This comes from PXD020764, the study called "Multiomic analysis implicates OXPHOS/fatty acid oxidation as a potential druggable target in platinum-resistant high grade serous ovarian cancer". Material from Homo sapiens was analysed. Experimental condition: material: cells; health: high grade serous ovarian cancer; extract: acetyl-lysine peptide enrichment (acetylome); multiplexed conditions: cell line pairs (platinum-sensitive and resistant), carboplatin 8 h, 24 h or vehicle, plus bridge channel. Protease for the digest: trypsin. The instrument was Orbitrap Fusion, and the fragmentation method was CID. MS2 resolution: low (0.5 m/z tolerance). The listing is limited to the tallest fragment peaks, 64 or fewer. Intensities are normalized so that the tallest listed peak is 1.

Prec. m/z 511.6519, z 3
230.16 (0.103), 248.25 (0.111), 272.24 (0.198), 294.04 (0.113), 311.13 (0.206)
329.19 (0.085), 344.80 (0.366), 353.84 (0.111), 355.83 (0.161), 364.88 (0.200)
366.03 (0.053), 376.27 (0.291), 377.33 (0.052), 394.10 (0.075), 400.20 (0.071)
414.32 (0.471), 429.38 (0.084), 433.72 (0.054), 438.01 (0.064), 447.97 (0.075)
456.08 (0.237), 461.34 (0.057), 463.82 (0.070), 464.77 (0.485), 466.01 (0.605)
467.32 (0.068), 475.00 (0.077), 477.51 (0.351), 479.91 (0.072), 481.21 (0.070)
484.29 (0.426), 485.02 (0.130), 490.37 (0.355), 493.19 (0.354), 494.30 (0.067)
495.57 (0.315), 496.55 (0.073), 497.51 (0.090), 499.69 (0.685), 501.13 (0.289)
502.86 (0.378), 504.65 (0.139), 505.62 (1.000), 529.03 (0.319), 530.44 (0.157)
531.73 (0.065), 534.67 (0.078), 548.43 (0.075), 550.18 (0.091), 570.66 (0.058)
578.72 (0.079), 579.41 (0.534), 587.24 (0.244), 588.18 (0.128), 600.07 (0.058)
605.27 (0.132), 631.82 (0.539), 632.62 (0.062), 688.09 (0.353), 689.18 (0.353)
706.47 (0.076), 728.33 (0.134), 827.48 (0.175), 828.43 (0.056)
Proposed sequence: (tmt)-LNTK(ac)VTGATK(tmt) (high, 98%)
Modifications: a TMT 6/10/11-plex tag on the N-terminus, acetylation on K4 and a TMT 6/10/11-plex tag on K10
Calculated mass: 1531.9339 Da
Matched intensity: 37%
Backbone bonds with an ion: 6 of 9
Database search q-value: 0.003
Species: Homo sapiens
Stretches of unproven order: L1-K4
Fragment ions:
376.27	y1 +K(tmt)
477.51	y2 +T
548.43	y3 +A
605.27	y4 +G
706.47	y5 +T
353.84	y5(2+)
728.33	b4
364.88	b4(2+)
827.48	b5 +V
414.32	b5(2+)
464.77	b6(2+) +T
493.19	b7(2+) +G
529.03	b8(2+) +A
579.41	b9(2+) +T
429.38	a2
505.62	prec-18(3+)
377.33	y1 isotope
828.43	b5 isotope